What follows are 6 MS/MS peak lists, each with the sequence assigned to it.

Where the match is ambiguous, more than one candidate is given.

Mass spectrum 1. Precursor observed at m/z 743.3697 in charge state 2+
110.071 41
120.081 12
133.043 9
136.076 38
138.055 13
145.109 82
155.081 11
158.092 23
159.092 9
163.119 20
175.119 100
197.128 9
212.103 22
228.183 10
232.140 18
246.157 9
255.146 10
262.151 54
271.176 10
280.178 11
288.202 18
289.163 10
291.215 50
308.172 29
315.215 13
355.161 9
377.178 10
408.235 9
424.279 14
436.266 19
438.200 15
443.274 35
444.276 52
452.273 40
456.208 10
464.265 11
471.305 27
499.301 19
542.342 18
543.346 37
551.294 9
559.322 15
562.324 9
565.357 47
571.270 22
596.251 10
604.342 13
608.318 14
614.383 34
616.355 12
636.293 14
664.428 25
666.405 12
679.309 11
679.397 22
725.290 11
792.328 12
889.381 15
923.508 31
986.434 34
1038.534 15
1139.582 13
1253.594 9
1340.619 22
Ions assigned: y1 at 175.12; y2 at 262.15; y3 at 377.18; y7 at 792.33; y8 at 889.38; y9 at 986.43; y12 at 1253.59; b1 at 232.14; b2 at 289.16; b4 at 499.30; y1-NH3 at 158.09; a4 at 471.31; int. PGG at 212.10; immonium W at 159.09; cleaved tag at 145.11
Possible peptides:
1. [iTRAQ4plex]-SGPLPPGGWDDSR via the M+1 peak 99%
Modifications: an iTRAQ 4-plex tag on the N-terminus; Monoisotopic mass: 1483.7177 Da; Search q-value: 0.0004; Protein match: Acetyl-coenzyme A transporter 1 (Slc33a1, Q99J27); Organism: Mus musculus; Measured neutral mass: 1484.725 Da (M+1 peak); Residues the ladder does not order: P3-L4, G7-D10

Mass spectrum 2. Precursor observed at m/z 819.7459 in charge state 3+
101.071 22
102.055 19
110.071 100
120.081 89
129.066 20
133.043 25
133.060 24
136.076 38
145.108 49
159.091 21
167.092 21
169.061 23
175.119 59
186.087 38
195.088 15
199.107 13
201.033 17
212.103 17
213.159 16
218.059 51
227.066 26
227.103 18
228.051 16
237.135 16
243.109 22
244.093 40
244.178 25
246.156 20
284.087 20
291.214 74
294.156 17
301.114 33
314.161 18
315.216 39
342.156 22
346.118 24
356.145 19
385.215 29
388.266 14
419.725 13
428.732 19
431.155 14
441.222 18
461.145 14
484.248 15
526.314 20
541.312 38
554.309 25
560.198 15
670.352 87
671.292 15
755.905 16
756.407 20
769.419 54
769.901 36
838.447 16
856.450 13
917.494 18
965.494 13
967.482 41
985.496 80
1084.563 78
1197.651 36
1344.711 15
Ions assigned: y1 at 133.06; b1 at 244.18; b2 at 315.22; b4 at 541.31; b5 at 670.35; b6 at 769.42; b7 at 856.45; b8 at 985.50; b9 at 1084.56; b10 at 1197.65; b11 at 1344.71; b13++ at 769.90; y2-H2O at 243.11; y2-NH3 at 244.09; y3-NH3 at 301.11; y4-NH3 at 461.15; b7-H2O at 838.45; b8-H2O at 967.48; b16-H2O++ at 917.49; int. AG at 129.07; int. GH-CO at 167.09; int. GQ at 186.09; int. GH at 195.09; int. PE-CO at 199.11; int. VI at 213.16; int. GC[Carbamidomethyl] at 218.06; int. PE at 227.10; int. HV at 237.14; int. GHV at 294.16; int. FGH at 342.16; int. C[Carbamidomethyl]GQ at 346.12; int. PEE at 356.15; int. FGHV at 441.22; int. PEEVSE at 671.29; immonium Q at 101.07; immonium E at 102.06; immonium H at 110.07; immonium F at 120.08; immonium C(cam) at 133.04; cleaved tag at 145.11
Possible peptides:
1. [iTRAQ4plex]-VAPEEVSEVIFGHVLTAGC[Carbamidomethyl]GQN 99%
Modifications: an iTRAQ 4-plex tag on the N-terminus and carbamidomethylation on C19; Monoisotopic mass: 2456.2128 Da; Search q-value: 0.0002; Measured neutral mass: 2456.216 Da; Residues the ladder does not order: P3-E4, G12-H13, V14-Q21

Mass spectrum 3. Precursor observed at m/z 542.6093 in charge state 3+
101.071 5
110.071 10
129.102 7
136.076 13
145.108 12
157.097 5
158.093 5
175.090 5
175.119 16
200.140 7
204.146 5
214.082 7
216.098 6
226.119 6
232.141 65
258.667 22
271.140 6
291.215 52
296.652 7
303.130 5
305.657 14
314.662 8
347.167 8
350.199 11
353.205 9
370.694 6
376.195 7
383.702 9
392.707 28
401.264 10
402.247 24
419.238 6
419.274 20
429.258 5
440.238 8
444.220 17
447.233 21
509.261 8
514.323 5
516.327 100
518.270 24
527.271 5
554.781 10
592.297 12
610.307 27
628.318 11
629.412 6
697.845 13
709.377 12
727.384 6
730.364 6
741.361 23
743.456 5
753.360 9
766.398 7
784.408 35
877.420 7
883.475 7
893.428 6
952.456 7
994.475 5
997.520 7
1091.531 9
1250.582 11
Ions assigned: y1 at 175.12; y3 at 347.17; y4 at 444.22; y9++ at 554.78; b1 at 232.14; b3 at 376.20; b4 at 447.23; b5 at 518.27; b12++ at 697.85; y1-NH3 at 158.09; y6-NH3 at 730.36; y7-NH3 at 893.43; y8-NH3 at 994.48; y9-NH3 at 1091.53; a1 at 204.15; a4 at 419.24; int. SGA at 216.10; immonium Y at 136.08; cleaved tag at 145.11
Possible peptides:
1. [iTRAQ4plex]-SSGAAPTYFRPN[Deamidated]GR 98%
Modifications: an iTRAQ 4-plex tag on the N-terminus and deamidation on N12; Monoisotopic mass: 1624.8080 Da; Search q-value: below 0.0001; Protein match: 85/88 kDa calcium-independent phospholipase A2 (Pla2g6, P97819); Organism: Mus musculus; Measured neutral mass: 1624.806 Da; Residues the ladder does not order: S2-G3, P6-R10

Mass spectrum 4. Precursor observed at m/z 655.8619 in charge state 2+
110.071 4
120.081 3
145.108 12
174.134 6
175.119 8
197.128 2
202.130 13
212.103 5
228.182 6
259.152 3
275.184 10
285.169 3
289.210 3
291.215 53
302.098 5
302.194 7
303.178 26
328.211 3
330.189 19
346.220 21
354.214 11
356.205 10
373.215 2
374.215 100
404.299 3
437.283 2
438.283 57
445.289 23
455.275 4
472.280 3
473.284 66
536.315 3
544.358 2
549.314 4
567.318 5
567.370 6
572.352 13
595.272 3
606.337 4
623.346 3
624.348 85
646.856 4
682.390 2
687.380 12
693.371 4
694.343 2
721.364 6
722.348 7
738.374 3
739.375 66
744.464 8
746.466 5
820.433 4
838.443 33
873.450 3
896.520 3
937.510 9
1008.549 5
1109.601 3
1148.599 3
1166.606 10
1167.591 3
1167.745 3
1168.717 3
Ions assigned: y1 at 291.22; y2 at 438.28; y4 at 624.35; y5 at 739.38; y6 at 838.44; y7 at 937.51; y8 at 1008.55; y9 at 1109.60; b1 at 202.13; b2 at 303.18; b3 at 374.22; b4 at 473.28; b5 at 572.35; b6 at 687.38; b8 at 873.45; y3-H2O at 549.31; y4-H2O at 606.34; y5-H2O at 721.36; y5-NH3 at 722.35; y6-H2O at 820.43; b2-H2O at 285.17; b3-H2O at 356.21; b4-H2O at 455.28; a1 at 174.13; a2 at 275.18; a3 at 346.22; a4 at 445.29; a5 at 544.36; parent-H2O++ at 646.86; int. N[Deamidated]GE at 302.10; immonium F at 120.08; cleaved tag at 145.11
Possible peptides:
1. [iTRAQ4plex]-GTAVVN[Deamidated]GEFK[iTRAQ4plex] 99%
Modifications: an iTRAQ 4-plex tag on the N-terminus, deamidation on N6 and an iTRAQ 4-plex tag on K10; Monoisotopic mass: 1309.7122 Da; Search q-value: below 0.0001; Measured neutral mass: 1309.709 Da; Residues the ladder does not order: G7-E8

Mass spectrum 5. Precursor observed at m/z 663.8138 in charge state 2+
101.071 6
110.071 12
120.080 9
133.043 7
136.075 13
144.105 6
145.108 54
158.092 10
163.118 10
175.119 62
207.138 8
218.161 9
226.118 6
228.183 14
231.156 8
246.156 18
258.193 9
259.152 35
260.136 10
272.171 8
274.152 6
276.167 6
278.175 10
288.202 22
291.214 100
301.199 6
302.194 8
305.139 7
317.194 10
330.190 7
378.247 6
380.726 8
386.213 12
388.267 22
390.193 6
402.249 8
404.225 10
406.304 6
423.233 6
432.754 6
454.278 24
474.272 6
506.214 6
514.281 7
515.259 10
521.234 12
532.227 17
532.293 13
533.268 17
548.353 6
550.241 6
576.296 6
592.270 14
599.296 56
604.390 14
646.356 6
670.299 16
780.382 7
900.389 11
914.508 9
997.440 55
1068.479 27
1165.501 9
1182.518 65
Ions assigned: y1 at 175.12; y2 at 276.17; y3 at 423.23; y5 at 670.30; y7 at 900.39; y8 at 997.44; y9 at 1068.48; b1 at 259.15; b2 at 330.19; y1-NH3 at 158.09; a1 at 231.16; a2 at 302.19; immonium F at 120.08; immonium C(cam) at 133.04; cleaved tag at 145.11
Possible peptides:
1. [iTRAQ4plex]-NAPTESC[Carbamidomethyl]FTR 99%
Modifications: an iTRAQ 4-plex tag on the N-terminus and carbamidomethylation on C7; Monoisotopic mass: 1325.6156 Da; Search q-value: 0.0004; Protein match: Hyaluronidase-5 (Hyal5, Q812F3); Organism: Mus musculus; Measured neutral mass: 1325.613 Da; Residues the ladder does not order: T4-E5, S6-C7

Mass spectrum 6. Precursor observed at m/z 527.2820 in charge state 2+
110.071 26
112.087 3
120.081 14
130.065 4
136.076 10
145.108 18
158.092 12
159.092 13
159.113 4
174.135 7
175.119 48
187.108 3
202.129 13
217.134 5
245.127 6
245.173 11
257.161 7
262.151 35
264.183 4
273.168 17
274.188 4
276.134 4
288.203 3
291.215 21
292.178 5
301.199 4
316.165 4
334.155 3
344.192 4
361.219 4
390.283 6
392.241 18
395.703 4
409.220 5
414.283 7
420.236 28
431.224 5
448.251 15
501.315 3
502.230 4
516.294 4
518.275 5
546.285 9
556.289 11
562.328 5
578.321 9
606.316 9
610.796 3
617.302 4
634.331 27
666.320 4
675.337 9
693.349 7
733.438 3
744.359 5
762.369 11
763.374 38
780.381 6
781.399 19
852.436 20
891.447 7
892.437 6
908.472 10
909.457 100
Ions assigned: y1 at 175.12; y2 at 274.19; y3 at 361.22; y4 at 448.25; y5 at 634.33; y6 at 781.40; y7 at 852.44; b1 at 202.13; b2 at 273.17; b3 at 420.24; b4 at 606.32; b5 at 693.35; b6 at 780.38; y1-NH3 at 158.09; y2-NH3 at 257.16; y3-NH3 at 344.19; y4-NH3 at 431.22; y5-NH3 at 617.30; b5-H2O at 675.34; b6-H2O at 762.37; a1 at 174.14; a2 at 245.17; a3 at 392.24; a4 at 578.32; parent-H2O++ at 518.28; int. SV-CO at 159.11; int. SV at 187.11; int. FW at 334.16; immonium R-NH3 at 112.09; immonium F at 120.08; immonium W at 159.09; cleaved tag at 145.11
Possible peptides:
1. [iTRAQ4plex]-GAFWSSVR 99%
Modifications: an iTRAQ 4-plex tag on the N-terminus; Monoisotopic mass: 1052.5525 Da; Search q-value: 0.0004; Protein match: Mitochondria-eating protein (Spata18, Q0P557); Organism: Mus musculus; Measured neutral mass: 1052.549 Da; Residues the ladder does not order: none

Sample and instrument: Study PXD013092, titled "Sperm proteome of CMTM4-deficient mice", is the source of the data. Origin (species): Mus musculus. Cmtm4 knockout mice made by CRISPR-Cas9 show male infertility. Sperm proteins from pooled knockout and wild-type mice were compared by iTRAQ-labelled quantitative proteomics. Enzymatic digestion was performed using trypsin. Instrument for these spectra: Q Exactive.